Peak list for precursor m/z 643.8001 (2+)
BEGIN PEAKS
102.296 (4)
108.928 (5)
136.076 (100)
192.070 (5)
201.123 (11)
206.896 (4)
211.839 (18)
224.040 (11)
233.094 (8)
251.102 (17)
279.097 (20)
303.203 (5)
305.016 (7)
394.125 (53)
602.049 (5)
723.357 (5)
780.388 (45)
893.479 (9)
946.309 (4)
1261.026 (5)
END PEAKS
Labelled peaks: 136.076 -> Imm-Y, 233.094 -> internal MT, 251.102 -> a2, 279.097 -> b2, 303.203 -> y3, 394.125 -> b3, 780.388 -> y8, 893.479 -> y9
Possible identities:
1) YDDIGTSMTGVK (prob. 90%)
Formula: C54H87N13O21S
Error: -0.3 ppm
Protein: Glycine betaine-binding protein OpuAC (opuAC, P46922)
Location: 262-273
Observed mass: 1285.586 Da

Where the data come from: Source organism: Bacillus subtilis subsp. subtilis str. 168. Sample conditions: strain: 168. Enzyme used for proteolysis: trypsin. For these measurements the instrument was Q Exactive.